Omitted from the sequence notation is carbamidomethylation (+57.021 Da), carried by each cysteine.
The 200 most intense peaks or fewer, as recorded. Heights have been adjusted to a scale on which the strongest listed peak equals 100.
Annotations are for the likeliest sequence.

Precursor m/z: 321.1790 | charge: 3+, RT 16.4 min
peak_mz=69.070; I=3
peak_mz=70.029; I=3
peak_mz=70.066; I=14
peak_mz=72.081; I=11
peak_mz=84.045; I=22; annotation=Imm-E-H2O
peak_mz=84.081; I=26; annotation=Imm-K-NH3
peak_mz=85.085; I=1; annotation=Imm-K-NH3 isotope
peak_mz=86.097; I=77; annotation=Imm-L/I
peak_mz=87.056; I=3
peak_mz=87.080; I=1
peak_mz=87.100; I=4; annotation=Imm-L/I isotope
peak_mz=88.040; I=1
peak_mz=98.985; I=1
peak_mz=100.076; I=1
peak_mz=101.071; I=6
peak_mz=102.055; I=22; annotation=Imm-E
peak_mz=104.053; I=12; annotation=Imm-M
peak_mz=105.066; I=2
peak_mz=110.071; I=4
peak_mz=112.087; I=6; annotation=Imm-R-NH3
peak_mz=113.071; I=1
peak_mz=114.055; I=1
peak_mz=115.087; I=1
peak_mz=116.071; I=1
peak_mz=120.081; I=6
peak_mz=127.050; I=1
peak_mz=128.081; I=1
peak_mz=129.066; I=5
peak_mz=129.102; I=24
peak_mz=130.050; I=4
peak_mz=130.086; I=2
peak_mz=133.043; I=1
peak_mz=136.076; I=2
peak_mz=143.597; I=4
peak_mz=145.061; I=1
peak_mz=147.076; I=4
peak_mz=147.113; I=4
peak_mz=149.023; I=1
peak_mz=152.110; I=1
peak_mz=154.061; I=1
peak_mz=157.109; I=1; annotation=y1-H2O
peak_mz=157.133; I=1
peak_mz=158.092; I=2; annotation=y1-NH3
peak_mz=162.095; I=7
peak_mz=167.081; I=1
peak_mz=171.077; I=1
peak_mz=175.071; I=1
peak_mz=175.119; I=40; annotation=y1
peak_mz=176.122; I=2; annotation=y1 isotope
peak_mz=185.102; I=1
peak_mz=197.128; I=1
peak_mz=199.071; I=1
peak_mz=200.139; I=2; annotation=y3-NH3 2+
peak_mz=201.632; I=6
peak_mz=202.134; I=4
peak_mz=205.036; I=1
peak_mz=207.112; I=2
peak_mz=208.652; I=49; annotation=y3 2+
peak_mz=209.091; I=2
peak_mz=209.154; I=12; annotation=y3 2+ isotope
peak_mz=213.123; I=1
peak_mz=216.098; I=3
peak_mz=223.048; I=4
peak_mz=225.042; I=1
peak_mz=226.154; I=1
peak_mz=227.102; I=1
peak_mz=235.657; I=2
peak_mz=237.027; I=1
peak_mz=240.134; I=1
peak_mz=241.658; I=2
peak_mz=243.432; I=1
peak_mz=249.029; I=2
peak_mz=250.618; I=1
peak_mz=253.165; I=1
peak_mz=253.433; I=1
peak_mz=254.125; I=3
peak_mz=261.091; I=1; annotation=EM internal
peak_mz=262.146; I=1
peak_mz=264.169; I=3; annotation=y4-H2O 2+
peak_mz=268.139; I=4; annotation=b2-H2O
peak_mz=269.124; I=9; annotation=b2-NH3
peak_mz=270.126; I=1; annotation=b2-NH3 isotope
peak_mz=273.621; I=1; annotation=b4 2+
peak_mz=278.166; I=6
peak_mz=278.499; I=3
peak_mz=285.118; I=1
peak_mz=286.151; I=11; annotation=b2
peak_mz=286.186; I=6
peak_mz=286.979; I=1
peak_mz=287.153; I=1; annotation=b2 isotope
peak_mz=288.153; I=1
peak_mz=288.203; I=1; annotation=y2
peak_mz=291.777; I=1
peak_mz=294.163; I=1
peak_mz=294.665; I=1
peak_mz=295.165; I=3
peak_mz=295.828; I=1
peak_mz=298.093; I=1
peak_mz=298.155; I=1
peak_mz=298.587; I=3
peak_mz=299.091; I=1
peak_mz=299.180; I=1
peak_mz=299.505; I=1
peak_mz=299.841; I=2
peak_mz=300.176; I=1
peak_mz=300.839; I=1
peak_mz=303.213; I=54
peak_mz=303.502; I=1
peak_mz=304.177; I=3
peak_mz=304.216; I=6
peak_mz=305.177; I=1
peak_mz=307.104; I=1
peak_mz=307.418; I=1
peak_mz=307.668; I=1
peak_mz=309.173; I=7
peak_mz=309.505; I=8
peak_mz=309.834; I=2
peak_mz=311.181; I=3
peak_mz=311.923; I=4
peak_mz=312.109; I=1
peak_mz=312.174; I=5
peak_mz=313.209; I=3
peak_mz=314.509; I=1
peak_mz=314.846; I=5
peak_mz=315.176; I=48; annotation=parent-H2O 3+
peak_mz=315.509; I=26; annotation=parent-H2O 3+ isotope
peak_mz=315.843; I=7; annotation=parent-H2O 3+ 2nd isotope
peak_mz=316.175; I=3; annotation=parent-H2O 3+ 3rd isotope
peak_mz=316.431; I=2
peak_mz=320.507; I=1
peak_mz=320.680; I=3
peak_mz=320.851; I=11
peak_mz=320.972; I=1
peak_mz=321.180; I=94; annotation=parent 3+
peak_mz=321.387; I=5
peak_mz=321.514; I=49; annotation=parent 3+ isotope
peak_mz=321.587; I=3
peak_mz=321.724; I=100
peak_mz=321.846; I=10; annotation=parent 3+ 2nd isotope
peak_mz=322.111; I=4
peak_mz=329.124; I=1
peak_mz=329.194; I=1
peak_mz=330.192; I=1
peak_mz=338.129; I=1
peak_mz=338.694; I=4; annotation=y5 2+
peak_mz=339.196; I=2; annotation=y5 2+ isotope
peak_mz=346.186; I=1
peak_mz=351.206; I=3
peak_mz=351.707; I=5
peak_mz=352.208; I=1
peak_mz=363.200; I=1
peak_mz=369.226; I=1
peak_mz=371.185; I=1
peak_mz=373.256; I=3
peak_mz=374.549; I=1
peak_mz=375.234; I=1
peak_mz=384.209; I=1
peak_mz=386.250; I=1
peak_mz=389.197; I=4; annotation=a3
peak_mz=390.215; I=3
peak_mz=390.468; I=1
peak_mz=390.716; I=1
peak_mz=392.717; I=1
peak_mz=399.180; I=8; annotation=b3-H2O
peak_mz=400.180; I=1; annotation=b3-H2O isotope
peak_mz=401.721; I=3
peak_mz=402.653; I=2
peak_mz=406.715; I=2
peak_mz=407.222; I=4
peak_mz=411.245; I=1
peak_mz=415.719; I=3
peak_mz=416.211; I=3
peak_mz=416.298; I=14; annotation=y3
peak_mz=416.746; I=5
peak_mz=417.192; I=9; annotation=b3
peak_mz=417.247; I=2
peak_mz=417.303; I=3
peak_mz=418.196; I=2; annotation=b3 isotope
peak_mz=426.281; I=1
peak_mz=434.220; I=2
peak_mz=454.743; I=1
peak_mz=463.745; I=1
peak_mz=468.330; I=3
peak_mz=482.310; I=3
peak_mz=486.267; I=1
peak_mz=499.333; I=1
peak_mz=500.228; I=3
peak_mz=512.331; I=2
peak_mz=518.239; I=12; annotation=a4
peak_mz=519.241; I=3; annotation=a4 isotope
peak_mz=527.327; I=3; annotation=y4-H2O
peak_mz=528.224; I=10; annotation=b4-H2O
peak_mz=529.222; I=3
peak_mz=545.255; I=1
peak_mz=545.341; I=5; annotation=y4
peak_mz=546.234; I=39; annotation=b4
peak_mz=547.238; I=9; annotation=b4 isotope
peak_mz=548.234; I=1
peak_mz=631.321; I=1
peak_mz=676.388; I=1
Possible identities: {"REMEKLR": "70%", "REMELKR": "15%", "another sequence or form": "15%"}

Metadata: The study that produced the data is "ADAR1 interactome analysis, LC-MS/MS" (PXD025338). Material from Homo sapiens was analysed. The sample: strain: HEK-293T; material: cells. The protease here was trypsin. Instrument = Q Exactive; fragmentation = HCD.